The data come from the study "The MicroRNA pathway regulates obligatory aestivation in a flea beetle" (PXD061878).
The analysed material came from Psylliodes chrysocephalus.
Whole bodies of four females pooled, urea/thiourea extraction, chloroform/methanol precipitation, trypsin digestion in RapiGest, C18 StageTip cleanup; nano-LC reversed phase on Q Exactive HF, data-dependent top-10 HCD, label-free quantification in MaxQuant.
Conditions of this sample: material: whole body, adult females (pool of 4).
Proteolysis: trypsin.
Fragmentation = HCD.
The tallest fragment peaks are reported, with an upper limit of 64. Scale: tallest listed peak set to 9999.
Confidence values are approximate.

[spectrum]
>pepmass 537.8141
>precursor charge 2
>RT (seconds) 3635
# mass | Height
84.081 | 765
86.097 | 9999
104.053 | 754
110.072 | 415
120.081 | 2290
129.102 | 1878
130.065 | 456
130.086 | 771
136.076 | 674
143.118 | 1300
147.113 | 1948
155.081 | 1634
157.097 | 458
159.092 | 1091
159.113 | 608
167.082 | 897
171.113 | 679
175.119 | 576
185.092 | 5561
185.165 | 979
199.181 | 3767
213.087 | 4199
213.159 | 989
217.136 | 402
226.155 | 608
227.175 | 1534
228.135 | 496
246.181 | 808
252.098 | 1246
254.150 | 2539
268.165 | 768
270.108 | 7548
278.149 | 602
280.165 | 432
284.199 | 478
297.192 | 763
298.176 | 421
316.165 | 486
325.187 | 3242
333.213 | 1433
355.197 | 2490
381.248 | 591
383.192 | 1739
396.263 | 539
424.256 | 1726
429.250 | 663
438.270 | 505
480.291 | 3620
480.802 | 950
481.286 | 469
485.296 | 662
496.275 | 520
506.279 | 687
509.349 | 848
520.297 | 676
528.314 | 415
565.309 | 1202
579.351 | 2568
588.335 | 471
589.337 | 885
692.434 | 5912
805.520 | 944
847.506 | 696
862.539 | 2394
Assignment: DPGIIVFSVK
P(correct): 99%
Modifications: none
Mass error: +1.4 ppm
Explained intensity: 69%
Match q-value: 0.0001
Neutral mass: 1073.614 Da
Order taken from the database: D1-P2, V6-F7
Fragment annotation: 147.113: y1 +K, 246.181: y2 +V, 333.213: y3 +S, 579.351: y5 +VF, 692.434: y6 +I, 805.520: y7 +I, 862.539: y8 +G, 213.087: b2 +DP, 270.108: b3 +G, 383.192: b4 +I, 496.275: b5 +I, 129.102: y1-H2O, 130.086: y1-NH3, 252.098: b3-H2O, 185.092: a2, 355.197: a4, 143.118: internal-GI-CO, 155.081: internal-PG, 171.113: internal-GI, 185.165: internal-IV-CO, 199.181: internal-II-CO, 213.159: internal-IV, 227.175: internal-II, 268.165: internal-PGI, 284.199: internal-GII, 381.248: internal-PGII, 84.081: Imm-K-NH3, 86.097: Imm-L/I, 120.081: Imm-F